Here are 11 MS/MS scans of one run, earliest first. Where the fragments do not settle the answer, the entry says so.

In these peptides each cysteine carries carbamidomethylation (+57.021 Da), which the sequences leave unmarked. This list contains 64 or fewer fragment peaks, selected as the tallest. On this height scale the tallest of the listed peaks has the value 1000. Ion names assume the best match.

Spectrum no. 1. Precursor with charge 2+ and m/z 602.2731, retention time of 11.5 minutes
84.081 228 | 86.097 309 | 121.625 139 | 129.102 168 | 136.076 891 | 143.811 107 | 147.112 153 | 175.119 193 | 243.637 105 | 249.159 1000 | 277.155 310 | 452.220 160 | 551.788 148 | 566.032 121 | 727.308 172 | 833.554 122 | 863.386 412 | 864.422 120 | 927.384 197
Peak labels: y1+ = 147.112 | y4+ = 452.220 | y6+ = 727.308 | y8+ = 927.384 | b2+ = 277.155 | y1-H2O+ = 129.102 | y8-CH4SO+ = 863.386 | a2+ = 249.159 | K-NH3 immonium = 84.081 | L/I immonium = 86.097 | Y immonium = 136.076
Match: YLEAM(ox)QSM(ox)AK (confidence 0.90)
Calculated mass: 1202.5311 Da
Backbone bonds with an ion: 4 of 9
Species: Aspergillus brasiliensis

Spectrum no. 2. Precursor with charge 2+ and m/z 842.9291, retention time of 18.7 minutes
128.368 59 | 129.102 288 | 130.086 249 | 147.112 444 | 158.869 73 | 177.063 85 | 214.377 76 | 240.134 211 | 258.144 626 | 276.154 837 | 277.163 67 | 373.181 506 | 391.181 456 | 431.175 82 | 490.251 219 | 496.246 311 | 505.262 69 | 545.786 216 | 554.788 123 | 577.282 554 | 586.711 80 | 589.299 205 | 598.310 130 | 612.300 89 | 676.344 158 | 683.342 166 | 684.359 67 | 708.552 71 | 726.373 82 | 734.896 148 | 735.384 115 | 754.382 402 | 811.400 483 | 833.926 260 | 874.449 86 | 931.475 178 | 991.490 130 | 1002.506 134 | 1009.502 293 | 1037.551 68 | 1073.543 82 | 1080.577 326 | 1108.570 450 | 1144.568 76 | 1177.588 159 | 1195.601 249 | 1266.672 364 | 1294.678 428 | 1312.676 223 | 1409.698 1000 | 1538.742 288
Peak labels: y1+ = 147.112 | y2+ = 276.154 | y3+ = 391.181 | y4+ = 490.251 | y5+ = 577.282 | y6+ = 676.344 | y8+ = 874.449 | y9+ = 931.475 | y10+ = 1002.506 | y11+ = 1073.543 | y12+ = 1144.568 | y14+ = 1312.676 | y15++ = 734.896 | b3+ = 373.181 | b6+ = 612.300 | b7+ = 683.342 | b8+ = 754.382 | b9+ = 811.400 | b11+ = 1009.502 | b11++ = 505.262 | b12+ = 1108.570 | b12++ = 554.788 | b13+ = 1195.601 | b13++ = 598.310 | b14+ = 1294.678 | b15+ = 1409.698 | b16+ = 1538.742 | y1-H2O+ = 129.102 | y1-NH3+ = 130.086 | y2-H2O+ = 258.144 | y15-NH3++ = 726.373 | b11-H2O+ = 991.490 | b11-H2O++ = 496.246 | b12-H2O++ = 545.786 | b13-H2O+ = 1177.588 | b13-H2O++ = 589.299 | a12+ = 1080.577 | a14+ = 1266.672 | prec-H2O++ = 833.926 | PAA internal = 240.134 | SVDE internal = 431.175
Match: SERPAAAAGPTVSVDEK (confidence 0.99)
Calculated mass: 1683.8428 Da
Backbone bonds with an ion: 13 of 16
Species: Aspergillus brasiliensis

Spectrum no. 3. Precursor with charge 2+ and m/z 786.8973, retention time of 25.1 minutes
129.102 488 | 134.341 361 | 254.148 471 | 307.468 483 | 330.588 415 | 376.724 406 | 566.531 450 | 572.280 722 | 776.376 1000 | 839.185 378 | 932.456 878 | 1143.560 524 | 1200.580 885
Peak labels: y7+ = 776.376 | y9+ = 932.456 | y11+ = 1143.560 | y11++ = 572.280 | y12+ = 1200.580 | y1-H2O+ = 129.102 | b3-H2O+ = 254.148
Match: LSATGPNGVSNEEVAK (confidence 0.90)
Calculated mass: 1571.7791 Da
Backbone bonds with an ion: 4 of 15
Species: Aspergillus brasiliensis

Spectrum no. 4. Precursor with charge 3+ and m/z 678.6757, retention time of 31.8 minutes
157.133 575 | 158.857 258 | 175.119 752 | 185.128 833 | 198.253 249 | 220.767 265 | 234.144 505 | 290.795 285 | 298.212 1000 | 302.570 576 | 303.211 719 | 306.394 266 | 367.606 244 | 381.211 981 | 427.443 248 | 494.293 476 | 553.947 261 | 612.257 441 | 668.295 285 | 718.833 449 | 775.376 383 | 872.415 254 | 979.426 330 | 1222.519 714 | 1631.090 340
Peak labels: y1+ = 175.119 | y2+ = 303.211 | y10+ = 979.426 | y13+ = 1222.519 | y15++ = 718.833 | y16++ = 775.376 | b2+ = 185.128 | a2+ = 157.133
Match: LATAQLTLGGESGSGESGDKR (confidence 0.90)
Calculated mass: 2033.0025 Da
Backbone bonds with an ion: 7 of 20
Species: Aspergillus brasiliensis

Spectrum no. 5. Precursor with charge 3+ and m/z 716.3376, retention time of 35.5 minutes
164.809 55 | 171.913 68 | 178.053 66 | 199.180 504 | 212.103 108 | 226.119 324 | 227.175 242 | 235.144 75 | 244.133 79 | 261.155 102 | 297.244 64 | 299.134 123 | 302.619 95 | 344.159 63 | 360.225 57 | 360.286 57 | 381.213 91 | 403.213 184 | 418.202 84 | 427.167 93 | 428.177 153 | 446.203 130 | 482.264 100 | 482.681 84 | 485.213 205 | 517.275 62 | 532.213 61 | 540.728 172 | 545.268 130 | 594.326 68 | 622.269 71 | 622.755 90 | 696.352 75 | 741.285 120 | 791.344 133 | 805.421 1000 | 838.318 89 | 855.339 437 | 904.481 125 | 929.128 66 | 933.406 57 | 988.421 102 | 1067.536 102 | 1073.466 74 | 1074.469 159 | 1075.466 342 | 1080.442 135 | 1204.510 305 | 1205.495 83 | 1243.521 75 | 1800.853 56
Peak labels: y2+ = 261.155 | y3+ = 360.225 | y5+ = 594.326 | y7+ = 805.421 | y7++ = 403.213 | y8+ = 904.481 | y9+ = 1067.536 | b7+ = 741.285 | b8+ = 855.339 | b8++ = 428.177 | b10+ = 1080.442 | b10++ = 540.728 | b11+ = 1243.521 | b11++ = 622.269 | y2-NH3+ = 244.133 | b8-CH4SO+ = 791.344 | b8-NH3+ = 838.318 | b10-NH3++ = 532.213 | NP internal = 212.103 | PQ internal = 226.119 | PNS internal = 299.134 | PNSF internal = 446.203 | PNSFV internal = 545.268
Match: VDANHGM(ox)NPQYVPNSFVNK (confidence 0.90)
Calculated mass: 2145.9902 Da
Backbone bonds with an ion: 8 of 18
Species: Aspergillus brasiliensis

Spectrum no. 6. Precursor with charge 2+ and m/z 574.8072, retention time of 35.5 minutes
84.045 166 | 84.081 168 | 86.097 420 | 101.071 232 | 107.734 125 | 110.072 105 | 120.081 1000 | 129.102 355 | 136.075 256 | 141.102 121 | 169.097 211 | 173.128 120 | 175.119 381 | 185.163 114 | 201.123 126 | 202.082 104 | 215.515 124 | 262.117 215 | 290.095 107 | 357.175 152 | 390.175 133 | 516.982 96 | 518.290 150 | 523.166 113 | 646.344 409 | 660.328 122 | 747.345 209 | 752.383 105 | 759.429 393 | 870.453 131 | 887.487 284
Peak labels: y1+ = 175.119 | y4+ = 518.290 | y5+ = 646.344 | y6+ = 759.429 | y7+ = 887.487 | b2+ = 262.117 | b3+ = 390.175 | y7-NH3+ = 870.453 | E-H2O immonium = 84.045 | L/I immonium = 86.097 | Q immonium = 101.071 | F immonium = 120.081
Match: FNQLQETLR (confidence 0.99)
Calculated mass: 1147.5986 Da
Backbone bonds with an ion: 5 of 8
Species: Aspergillus brasiliensis

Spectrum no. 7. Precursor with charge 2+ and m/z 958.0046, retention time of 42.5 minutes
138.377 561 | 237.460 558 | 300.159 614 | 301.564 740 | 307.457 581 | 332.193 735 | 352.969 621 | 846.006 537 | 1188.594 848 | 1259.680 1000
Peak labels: y3+ = 332.193 | y11+ = 1259.680 | b3+ = 300.159
Match: ALDEQVALQHLEHVNAK (confidence 0.60)

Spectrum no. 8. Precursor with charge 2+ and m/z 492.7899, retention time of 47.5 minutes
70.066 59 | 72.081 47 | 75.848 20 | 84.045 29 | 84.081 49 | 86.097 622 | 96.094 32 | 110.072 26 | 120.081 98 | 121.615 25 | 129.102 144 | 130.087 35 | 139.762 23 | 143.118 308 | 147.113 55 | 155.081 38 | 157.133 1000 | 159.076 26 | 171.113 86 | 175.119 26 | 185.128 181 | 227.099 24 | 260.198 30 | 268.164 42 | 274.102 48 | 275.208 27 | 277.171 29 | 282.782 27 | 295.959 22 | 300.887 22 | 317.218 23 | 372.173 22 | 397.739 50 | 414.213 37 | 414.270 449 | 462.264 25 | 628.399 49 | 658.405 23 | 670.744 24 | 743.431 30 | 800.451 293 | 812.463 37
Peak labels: y1+ = 147.113 | y2+ = 260.198 | y3+ = 317.218 | y4+ = 414.270 | y6+ = 628.399 | y7+ = 743.431 | y8+ = 800.451 | b2+ = 185.128 | y1-H2O+ = 129.102 | y1-NH3+ = 130.087 | a2+ = 157.133 | IG-CO internal = 143.118 | PG internal = 155.081 | IG internal = 171.113 | LPG internal = 268.164 | GDT internal = 274.102 | P immonium = 70.066 | K-NH3 immonium = 84.081 | L/I immonium = 86.097
Match: AIGDTLPGLK (confidence 0.99)
Calculated mass: 983.5651 Da
Backbone bonds with an ion: 7 of 9
Species: Aspergillus brasiliensis

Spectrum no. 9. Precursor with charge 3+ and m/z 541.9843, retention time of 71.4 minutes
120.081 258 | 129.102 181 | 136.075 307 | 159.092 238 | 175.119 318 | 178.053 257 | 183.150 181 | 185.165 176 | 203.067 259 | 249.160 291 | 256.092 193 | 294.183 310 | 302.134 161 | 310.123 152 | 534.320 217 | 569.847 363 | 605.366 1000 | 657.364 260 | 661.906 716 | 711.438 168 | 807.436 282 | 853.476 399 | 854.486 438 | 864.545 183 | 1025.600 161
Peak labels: y1+ = 175.119 | y9++ = 534.320 | y10++ = 569.847 | y11++ = 605.366 | y12++ = 661.906 | y13++ = 711.438 | b2+ = 203.067 | b3+ = 302.134 | y8-NH3+ = 864.545 | W immonium = 159.092
Match: SDVLAAWAGIRPLVR (confidence 0.90)
Calculated mass: 1622.9257 Da
Backbone bonds with an ion: 6 of 14
Species: Aspergillus brasiliensis

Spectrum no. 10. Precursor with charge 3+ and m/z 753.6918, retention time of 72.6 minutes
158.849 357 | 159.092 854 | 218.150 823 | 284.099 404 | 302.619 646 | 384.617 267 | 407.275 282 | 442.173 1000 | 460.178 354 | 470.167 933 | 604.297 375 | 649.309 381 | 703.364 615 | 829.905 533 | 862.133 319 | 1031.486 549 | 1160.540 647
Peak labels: y2+ = 218.150 | y6+ = 604.297 | y7+ = 703.364 | y11+ = 1031.486 | y12+ = 1160.540 | y13++ = 649.309 | y16++ = 829.905 | b4-H2O+ = 470.167 | W immonium = 159.092
Match: EGDWILFTHEGGVDVGDVDAK (confidence 0.90)
Calculated mass: 2258.0491 Da
Backbone bonds with an ion: 7 of 20
Species: Aspergillus brasiliensis

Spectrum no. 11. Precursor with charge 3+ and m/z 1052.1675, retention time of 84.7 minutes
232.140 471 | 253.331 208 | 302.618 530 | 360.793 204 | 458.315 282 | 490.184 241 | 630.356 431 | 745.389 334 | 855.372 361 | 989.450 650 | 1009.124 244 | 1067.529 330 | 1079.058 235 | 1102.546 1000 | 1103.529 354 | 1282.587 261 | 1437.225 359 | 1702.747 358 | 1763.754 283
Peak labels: y2+ = 232.140 | y4+ = 458.315 | y6+ = 630.356 | y7+ = 745.389 | y9+ = 989.450 | y10+ = 1102.546 | y16+ = 1702.747 | b8+ = 855.372 | b10+ = 1067.529
Match: VIEGDPEDLVGQTVDADGEILDEDGDLIGR (confidence 0.90)
Calculated mass: 3153.4837 Da
Backbone bonds with an ion: 9 of 29
Species: Aspergillus brasiliensis

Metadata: In terms of species, the sample is from Aspergillus brasiliensis CBS 101740. Sample conditions: strain: CBS 101740; material: conidia; treatment: pulsed light; dose: 1.24 J/cm2. Protease: trypsin. Recorded on Q Exactive HF.